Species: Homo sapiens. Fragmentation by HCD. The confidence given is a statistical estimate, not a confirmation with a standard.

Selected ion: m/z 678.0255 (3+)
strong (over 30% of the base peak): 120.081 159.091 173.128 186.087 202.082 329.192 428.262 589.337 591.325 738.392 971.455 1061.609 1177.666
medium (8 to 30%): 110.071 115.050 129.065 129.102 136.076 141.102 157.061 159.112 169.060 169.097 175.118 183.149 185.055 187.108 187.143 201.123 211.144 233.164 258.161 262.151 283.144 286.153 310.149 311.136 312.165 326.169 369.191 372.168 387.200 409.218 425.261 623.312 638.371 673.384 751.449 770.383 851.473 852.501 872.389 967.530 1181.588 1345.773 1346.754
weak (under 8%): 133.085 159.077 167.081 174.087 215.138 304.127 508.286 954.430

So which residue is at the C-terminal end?
That is arginine (R).

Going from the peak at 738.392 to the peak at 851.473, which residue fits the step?
With a residue mass of 113.084, leucine or isoleucine (L/I) matches the gap of 113.081.

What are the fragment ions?
175.118: y1 +R
329.192: y3 +PG
428.262: y4 +V
591.325: y5 +Y
738.392: y6 +F
851.473: y7 +I
1061.609: y9 +PL
202.082: b2 +SN
872.389: b8
971.455: b9 +V
1181.588: b11 +PL
312.165: y3-17
185.055: b2-17
954.430: b9-17
174.087: a2
183.149: internal-PL-28
211.144: internal-PL
283.144: internal-FY-28
310.149: internal-ATH
311.136: internal-FY
409.218: internal-VATH
110.071: imm(H)
120.081: imm(F)
136.076: imm(Y)

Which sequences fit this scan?
SNFDVATHVPLIFYVPGR (prob. 99%)

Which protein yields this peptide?
Iduronate 2-sulfatase (IDS, P22304), residues 349 to 366.

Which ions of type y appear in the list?
y1, y3, y4, y5, y6, y7 and y9.